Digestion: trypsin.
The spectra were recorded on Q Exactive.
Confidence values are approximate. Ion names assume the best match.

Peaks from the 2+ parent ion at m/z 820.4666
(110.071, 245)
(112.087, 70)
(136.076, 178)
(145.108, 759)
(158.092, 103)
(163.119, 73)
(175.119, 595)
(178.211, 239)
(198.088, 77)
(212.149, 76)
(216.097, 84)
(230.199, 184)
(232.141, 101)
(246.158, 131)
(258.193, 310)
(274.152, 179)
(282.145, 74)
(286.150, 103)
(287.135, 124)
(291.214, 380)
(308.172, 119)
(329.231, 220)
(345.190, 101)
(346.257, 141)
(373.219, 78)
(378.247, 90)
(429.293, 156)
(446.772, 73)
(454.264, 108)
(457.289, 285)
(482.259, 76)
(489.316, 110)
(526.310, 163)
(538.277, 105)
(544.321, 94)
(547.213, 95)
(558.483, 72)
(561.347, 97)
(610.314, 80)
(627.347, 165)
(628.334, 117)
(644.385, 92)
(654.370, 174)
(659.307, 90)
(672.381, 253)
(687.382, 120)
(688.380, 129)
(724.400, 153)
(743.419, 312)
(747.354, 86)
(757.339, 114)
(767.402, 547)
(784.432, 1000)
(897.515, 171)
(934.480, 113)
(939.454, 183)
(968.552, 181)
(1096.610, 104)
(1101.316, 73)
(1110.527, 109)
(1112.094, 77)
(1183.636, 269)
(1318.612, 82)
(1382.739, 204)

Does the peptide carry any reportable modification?
Yes, it carries an iTRAQ 4-plex tag on the N-terminus.

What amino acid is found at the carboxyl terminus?
It is arginine (R).

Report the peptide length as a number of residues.
Length: 14 residues.

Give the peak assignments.
175.119 = y1, 687.382 = y6, 784.432 = y7, 897.515 = y8, 968.552 = y9, 1096.610 = y10, 1183.636 = y11, 1382.739 = y13, 258.193 = b1, 329.231 = b2, 457.289 = b3, 544.321 = b4, 672.381 = b5, 743.419 = b6, 158.092 = y1-NH3, 286.150 = y2-NH3, 767.402 = y7-NH3, 526.310 = b4-H2O, 654.370 = b5-H2O, 230.199 = a1, 429.293 = a3, 644.385 = a5, 198.088 = internal QS-H2O, 216.097 = internal QS, 282.145 = internal PPS, 287.135 = internal AQS, 482.259 = internal PPSSL, 112.087 = Imm-R-NH3, 145.108 = whole tag

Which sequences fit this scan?
(+144.10)-LAQSQALPPSSLQR
Chance of being right: 99%

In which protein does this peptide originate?
Nicastrin (Ncstn, P57716), residues 415 to 428.